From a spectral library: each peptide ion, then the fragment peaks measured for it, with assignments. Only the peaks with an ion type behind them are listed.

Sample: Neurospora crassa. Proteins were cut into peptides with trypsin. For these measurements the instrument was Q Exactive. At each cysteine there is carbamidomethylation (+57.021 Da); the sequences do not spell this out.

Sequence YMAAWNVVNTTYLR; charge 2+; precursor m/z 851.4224
[136.076,58.0] [immonium Y];
[159.092,50.3] [immonium W];
[175.120,33.3] [y1];
[186.123,3.1] [int(NV-CO)];
[203.086,3.6] [int(MA)];
[214.119,3.0] [int(NV)];
[258.124,12.9] [int(AW)];
[267.117,93.8] [a2];
[274.122,10.9] [int(MAA)];
[288.204,10.0] [y2];
[295.112,100.0] [b2];
[301.131,18.5] [int(WN)];
[329.161,8.9] [int(AAW)];
[366.149,67.8] [b3];
[372.167,8.9] [int(AWN)];
[400.199,4.7] [int(WNV)];
[409.192,5.1] [a4];
[434.243,4.5] [y3-NH3];
[437.185,7.9] [b4];
[443.202,4.1] [int(AAWN)];
[451.266,9.1] [y3];
[552.311,11.5] [y4];
[623.268,3.7] [b5];
[653.367,15.1] [y5];
[750.377,3.7] [y6-NH3];
[767.406,42.7] [y6];
[848.461,3.0] [y7-H2O];
[849.451,8.7] [y7-NH3];
[866.476,86.2] [y7];
[965.545,40.2] [y8];
[1062.567,6.0] [y9-NH3];
[1079.586,77.4] [y9];
[1248.627,3.0] [y10-NH3];
[1265.670,45.5] [y10];
[1336.688,13.7] [y11];
[1407.751,21.4] [y12]
Confidence in the match: 99%